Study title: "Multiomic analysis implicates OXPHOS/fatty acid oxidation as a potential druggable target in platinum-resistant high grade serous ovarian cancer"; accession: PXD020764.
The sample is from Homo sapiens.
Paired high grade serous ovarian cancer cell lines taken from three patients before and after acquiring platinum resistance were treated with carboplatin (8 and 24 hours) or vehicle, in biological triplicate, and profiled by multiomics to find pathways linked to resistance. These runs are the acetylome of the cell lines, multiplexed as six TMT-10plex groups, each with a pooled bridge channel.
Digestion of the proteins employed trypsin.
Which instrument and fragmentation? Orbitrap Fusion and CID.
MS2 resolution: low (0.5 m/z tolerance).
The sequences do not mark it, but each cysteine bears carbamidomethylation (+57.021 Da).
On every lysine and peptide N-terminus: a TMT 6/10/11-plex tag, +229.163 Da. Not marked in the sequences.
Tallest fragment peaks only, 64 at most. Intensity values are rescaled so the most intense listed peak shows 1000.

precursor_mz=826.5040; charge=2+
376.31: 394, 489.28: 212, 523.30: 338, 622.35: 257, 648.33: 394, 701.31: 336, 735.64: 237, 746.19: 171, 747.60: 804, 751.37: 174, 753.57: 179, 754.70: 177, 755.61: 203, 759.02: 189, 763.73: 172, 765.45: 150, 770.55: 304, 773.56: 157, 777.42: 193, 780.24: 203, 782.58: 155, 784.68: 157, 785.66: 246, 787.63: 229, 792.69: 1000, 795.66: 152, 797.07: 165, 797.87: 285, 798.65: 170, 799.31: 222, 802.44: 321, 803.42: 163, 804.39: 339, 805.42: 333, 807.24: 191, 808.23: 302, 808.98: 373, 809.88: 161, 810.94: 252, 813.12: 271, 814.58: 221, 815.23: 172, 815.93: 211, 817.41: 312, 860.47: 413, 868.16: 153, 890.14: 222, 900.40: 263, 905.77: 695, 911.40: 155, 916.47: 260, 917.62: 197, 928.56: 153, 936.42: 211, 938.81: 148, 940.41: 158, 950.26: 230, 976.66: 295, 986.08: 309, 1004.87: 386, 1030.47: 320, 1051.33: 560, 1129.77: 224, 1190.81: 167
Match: TMWVIGLVFK
Est. probability: 99%
PTMs: only the fixed ones
Elemental formula: C75[13C]8H132N14[15N]2O16S
Explained intensity: 35%
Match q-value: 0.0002
Protein's organism: Homo sapiens
Observed mass: 1650.993 Da
Residues the ladder does not order: T1-M2
Identified fragments: 376.31: y1, 523.30: y2, 622.35: y3, 735.64: y4, 792.69: y5, 905.77: y6, 1004.87: y7, 1190.81: y8, 648.33: b3, 747.60: b4, 860.47: b5, 1030.47: b7, 1129.77: b8, 817.41: precursor-H2O^2